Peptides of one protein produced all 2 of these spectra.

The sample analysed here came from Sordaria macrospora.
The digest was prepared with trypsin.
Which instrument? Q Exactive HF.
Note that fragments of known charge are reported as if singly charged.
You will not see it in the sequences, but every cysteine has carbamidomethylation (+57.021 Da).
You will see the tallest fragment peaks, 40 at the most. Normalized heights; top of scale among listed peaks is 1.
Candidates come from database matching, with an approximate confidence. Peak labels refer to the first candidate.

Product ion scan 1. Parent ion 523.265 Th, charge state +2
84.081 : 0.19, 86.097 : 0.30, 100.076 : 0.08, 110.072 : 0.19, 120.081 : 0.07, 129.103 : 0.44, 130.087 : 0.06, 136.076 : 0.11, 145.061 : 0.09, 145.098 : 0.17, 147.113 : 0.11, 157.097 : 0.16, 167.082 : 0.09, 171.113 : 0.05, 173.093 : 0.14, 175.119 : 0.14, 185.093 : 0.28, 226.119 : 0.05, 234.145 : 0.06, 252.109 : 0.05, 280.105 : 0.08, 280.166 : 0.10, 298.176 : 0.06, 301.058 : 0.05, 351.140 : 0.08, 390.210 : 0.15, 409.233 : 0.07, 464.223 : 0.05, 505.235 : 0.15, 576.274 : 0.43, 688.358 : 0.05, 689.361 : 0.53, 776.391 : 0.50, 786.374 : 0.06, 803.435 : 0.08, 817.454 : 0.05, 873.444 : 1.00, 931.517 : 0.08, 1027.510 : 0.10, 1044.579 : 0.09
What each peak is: 86.097 imm. L/I, 145.098 a2, 157.097 int(PS-CO), 167.082 int(PS-H2O), 173.093 b2, 175.119 y1, 185.093 int(PS), 280.166 int(PSL-H2O), 298.176 int(PSL), 390.210 y3, 505.235 y4, 576.274 y5, 689.361 y6, 776.391 y7, 873.444 y8
Rank 1: ATPSLADNTR, 99%

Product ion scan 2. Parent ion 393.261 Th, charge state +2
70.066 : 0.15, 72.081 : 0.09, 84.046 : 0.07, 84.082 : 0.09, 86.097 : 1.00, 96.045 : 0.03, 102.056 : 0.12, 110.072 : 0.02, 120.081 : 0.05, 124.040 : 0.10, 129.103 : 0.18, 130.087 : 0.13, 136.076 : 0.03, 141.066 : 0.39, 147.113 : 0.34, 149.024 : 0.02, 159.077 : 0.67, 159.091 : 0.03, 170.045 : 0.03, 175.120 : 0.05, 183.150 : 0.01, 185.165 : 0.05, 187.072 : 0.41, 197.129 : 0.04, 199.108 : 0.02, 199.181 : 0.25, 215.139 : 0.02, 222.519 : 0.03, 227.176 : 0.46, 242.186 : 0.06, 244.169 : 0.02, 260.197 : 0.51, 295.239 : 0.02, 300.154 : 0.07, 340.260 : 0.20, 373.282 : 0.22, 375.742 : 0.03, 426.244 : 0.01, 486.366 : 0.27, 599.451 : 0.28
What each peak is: 84.046 imm. E-H2O, 84.082 imm. K-NH3, 86.097 imm. L/I, 102.056 imm. E, 129.103 y1-H2O, 130.087 y1-NH3, 147.113 y1, 159.077 a2, 187.072 b2, 199.181 int(IL-CO), 227.176 int(IL), 242.186 y2-H2O, 260.197 y2, 300.154 b3, 340.260 int(ILI), 373.282 y3, 486.366 y4, 599.451 y5
Rank 1: GEILILK, 99%

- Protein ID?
  histidine kinase (SMACR_00616, A0A8S8ZHC5).

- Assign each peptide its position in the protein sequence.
  GEILILK (580-586), ATPSLADNTR (1075-1084).

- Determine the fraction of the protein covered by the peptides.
  1% coverage, from 17 of 1298 residues.